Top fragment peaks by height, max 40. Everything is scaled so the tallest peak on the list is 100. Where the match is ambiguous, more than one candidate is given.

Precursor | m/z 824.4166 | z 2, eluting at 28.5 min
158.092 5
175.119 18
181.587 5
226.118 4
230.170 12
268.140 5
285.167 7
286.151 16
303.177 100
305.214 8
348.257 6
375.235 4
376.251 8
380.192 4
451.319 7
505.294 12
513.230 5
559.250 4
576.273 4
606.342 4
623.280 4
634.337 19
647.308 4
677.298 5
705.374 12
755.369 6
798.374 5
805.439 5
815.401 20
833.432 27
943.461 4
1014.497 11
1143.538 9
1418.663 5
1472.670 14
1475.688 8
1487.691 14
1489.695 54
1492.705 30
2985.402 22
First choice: (+304.21)-AEEAQPAAGTDQR
P(correct): 99%
Mods: a TMTpro tag on the N-terminus
Formula: C61[13C]7H111N19[15N]2O26
Monoisotopic mass: 1646.8185 Da
Precursor mass error: +0.1 ppm
Share of listed intensity explained: 62%
Cleavages seen: 9 of 12
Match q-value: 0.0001
From protein: RRM domain-containing protein (Hnrnpll, Q3UXJ3)
Protein positions: 66-78
Protein's organism: Mus musculus
Observed mass: 1646.819 Da
Annotation:
mz,ion
303.177,y2
833.432,b5
815.401,y8
634.337,b3
175.119,y1
286.151,y2-NH3
705.374,b4
505.294,b2
1014.497,y10
1143.538,y11
376.251,b1
305.214,whole tag
285.167,y2-H2O
348.257,a1
805.439,a5
158.092,y1-NH3
513.230,internal-PAAGTD
798.374,y8-NH3
606.342,a3
943.461,y9
559.250,y5-NH3
576.273,y5
647.308,y6
226.118,internal-QP

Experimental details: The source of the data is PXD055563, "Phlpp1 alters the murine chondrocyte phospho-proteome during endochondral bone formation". Taxon: Mus musculus. Recorded for this sample: material: chondrocytes; extract: total protein (unenriched); fraction: 04. Protease used: trypsin. The peptides were measured on Orbitrap Fusion Lumos.